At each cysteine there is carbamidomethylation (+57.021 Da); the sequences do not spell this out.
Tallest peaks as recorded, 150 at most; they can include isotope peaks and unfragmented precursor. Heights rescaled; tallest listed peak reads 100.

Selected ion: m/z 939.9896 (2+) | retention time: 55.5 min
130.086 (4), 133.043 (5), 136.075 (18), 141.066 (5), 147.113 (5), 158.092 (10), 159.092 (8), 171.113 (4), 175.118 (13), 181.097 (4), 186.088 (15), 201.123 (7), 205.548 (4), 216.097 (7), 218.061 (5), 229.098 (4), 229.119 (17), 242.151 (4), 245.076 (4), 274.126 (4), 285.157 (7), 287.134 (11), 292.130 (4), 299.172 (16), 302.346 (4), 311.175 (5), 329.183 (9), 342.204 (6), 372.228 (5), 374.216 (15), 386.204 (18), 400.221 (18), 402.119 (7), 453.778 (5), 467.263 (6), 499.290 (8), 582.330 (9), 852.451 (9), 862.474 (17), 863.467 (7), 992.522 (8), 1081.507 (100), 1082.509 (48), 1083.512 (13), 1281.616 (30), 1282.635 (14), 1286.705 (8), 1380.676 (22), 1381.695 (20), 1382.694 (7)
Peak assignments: 175.12 = y1 +R, 374.22 = y3 +AQ, 1081.51 = y9, 1281.62 = y11 +TV, 1380.68 = y12 +V, 329.18 = b3 +ITN, 400.22 = b4 +A, 499.29 = b5 +V, 158.09 = y1-NH3, 311.18 = b3-H2O, 372.23 = a4, 171.11 = int. AV, 186.09 = int. NA, 201.12 = int. VT, 216.10 = int. TN, 285.16 = int. NAV, 287.13 = int. TNA, 386.20 = int. TNAV, 136.08 = Y immonium, 1082.51 = y9 13C, 1083.51 = y9 13C2
Likeliest peptide: ITNAVVTVPAYFNDAQR
Probability correct: 90%
Formula: C84H131N23O26
Calculated monoisotopic mass: 1877.9636 Da
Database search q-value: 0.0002
Protein match: Uncharacterized protein (RRG08_029548, A0AAE0XWC5)

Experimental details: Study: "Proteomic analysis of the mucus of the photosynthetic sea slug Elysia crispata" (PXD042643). Sample source (organism): Elysia crispata. Conditions of this sample: material: mucus; time: adult. Peptides were generated by digestion with trypsin. Spectra were recorded on Q Exactive using HCD fragmentation.